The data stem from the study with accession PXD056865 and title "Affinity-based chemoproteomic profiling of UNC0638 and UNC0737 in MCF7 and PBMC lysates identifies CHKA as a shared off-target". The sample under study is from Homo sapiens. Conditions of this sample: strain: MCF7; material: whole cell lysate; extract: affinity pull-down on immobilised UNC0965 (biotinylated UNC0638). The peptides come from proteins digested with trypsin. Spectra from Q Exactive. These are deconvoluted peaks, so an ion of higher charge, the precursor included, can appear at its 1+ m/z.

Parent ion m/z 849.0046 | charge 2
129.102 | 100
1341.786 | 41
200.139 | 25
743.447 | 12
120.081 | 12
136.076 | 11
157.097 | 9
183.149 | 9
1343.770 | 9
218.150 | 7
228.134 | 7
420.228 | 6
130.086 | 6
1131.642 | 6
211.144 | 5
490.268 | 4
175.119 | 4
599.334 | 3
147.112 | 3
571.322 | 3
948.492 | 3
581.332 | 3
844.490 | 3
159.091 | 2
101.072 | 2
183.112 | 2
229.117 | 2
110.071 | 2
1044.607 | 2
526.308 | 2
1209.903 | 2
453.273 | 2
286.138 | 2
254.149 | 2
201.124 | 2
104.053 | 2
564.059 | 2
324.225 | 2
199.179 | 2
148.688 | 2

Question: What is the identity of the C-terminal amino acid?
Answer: Residue: lysine (K).

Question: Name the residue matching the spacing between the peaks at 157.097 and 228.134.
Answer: The residue matching the gap of 71.037 is alanine (A), residue mass 71.037.

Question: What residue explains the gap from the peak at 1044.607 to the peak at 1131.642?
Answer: That is a gap of 87.035, so it matches serine (S) (residue mass 87.032).

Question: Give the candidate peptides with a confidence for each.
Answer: [Carbamyl]-LAKPLSSLTPLIMAAK
Posterior probability: 90%
Next best: nothing close

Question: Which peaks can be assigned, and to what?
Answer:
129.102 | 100 [a1]
1341.786 | 41 [y13]
200.139 | 25 [a2]
743.447 | 12 [y7]
120.081 | 12 [unassigned]
136.076 | 11 [unassigned]
157.097 | 9 [b1]
183.149 | 9 [internal PL-CO]
1343.770 | 9 [unassigned]
218.150 | 7 [y2]
228.134 | 7 [b2]
420.228 | 6 [y4]
130.086 | 6 [y1-NH3]
1131.642 | 6 [y11]
211.144 | 5 [internal PL]
490.268 | 4 [unassigned]
175.119 | 4 [unassigned]
599.334 | 3 [internal PLSSLT]
147.112 | 3 [y1]
571.322 | 3 [unassigned]
948.492 | 3 [unassigned]
581.332 | 3 [unassigned]
844.490 | 3 [y8]
159.091 | 2 [unassigned]
101.072 | 2 [unassigned]
183.112 | 2 [unassigned]
229.117 | 2 [unassigned]
110.071 | 2 [unassigned]
1044.607 | 2 [y10]
526.308 | 2 [b10++]
1209.903 | 2 [unassigned]
453.273 | 2 [unassigned]
286.138 | 2 [unassigned]
254.149 | 2 [unassigned]
201.124 | 2 [y2-NH3]
104.053 | 2 [immonium M]
564.059 | 2 [unassigned]
324.225 | 2 [internal PLI]
199.179 | 2 [unassigned]
148.688 | 2 [unassigned]

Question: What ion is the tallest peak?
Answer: m/z 129.102, ion a1, the first residue (L), charge 1+, minus CO.

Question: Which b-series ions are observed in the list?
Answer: b1, b2 and b10.

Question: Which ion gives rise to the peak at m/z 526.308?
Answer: The peak at m/z 526.308 is the ion b10++, which here means the first 10 residues (LAKPLSSLTP), charge 2+.